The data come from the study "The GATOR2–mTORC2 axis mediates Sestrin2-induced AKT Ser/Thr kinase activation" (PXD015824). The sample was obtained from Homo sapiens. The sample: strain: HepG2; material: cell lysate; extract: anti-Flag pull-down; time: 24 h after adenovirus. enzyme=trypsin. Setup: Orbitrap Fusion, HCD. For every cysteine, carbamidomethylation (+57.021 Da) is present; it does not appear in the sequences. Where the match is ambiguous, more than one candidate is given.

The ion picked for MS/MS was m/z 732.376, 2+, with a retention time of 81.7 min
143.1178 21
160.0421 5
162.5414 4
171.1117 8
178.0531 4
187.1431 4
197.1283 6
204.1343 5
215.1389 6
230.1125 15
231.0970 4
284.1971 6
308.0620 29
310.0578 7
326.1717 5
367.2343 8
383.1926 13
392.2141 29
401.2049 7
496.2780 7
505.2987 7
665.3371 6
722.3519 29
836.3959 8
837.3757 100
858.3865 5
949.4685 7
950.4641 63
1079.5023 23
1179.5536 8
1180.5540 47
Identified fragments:
837.3757 y8
950.4641 y9
1180.5540 y11
722.3519 y7
392.2141 y4
1079.5023 y10
143.1178 a2
171.1117 b2
367.2343 b4-H2O
496.2780 b5-H2O
505.2987 y5
197.1283 internal IT-H2O
215.1389 internal IT
284.1971 b3
204.1343 y2
231.0970 internal TE
187.1431 internal IT-CO
Plausible peptides:
1) GIITEIN[+0.9840]GCISTGK [99%]
PTMs: deamidation on N7; Formula: C61H106N16O23S; Share of listed intensity explained: 75%; Bonds covered: 9 of 13; Source protein: Serine/threonine-protein kinase RIO1 (RIOK1, Q9BRS2)